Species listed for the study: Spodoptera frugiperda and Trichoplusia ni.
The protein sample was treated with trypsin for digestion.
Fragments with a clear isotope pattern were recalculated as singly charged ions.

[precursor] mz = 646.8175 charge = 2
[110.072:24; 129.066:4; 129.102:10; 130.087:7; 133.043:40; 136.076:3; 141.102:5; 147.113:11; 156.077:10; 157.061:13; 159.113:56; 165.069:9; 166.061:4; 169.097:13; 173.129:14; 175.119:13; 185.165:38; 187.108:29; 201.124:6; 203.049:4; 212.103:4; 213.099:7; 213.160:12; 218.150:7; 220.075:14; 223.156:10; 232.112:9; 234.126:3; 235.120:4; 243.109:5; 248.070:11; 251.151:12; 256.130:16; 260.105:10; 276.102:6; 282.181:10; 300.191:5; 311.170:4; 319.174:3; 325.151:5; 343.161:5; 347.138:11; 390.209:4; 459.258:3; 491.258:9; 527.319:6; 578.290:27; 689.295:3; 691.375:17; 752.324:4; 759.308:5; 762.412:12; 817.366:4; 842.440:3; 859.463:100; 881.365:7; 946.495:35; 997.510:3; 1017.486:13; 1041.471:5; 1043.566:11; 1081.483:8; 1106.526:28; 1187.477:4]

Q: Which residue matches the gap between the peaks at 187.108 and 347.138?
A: The peaks are 160.030 apart, matching cysteine (C) with carbamidomethylation with residue mass 160.031.

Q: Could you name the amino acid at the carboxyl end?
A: Arginine (R)

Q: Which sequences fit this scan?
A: SVC(+57.02)SPALSTASGR
ID confidence: 99%
Competing matches: none in contention

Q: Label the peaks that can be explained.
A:
y1 175.119
y3 319.174
y4 390.209
y5 491.258
y6 578.290
y7 691.375
y8 762.412
y9 859.463
y10 946.495
y11 1106.526
b2 187.108
b3 347.138
y9-NH3 842.440
b2-H2O 169.097
a2 159.113
internal LS-CO 173.129
internal LS 201.124
internal C(+57.02)S-CO 220.075
internal VC(+57.02)-CO 232.112
internal C(+57.02)S 248.070
internal SPA 256.130
internal VC(+57.02) 260.105
internal PAL 282.181
imm. C(cam) 133.043

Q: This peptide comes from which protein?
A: SFRICE_013324 (SFRICE_013324, A0A2H1WM69, Spodoptera frugiperda), residues 28 to 40 (not unique: other genes encoding it, 1).

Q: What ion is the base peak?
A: The signal at m/z 859.463 is annotated y9: the last 9 residues (PALSTASGR), charge 1+.

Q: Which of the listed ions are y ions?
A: y1, y3, y4, y5, y6, y7, y8, y9, y10 and y11.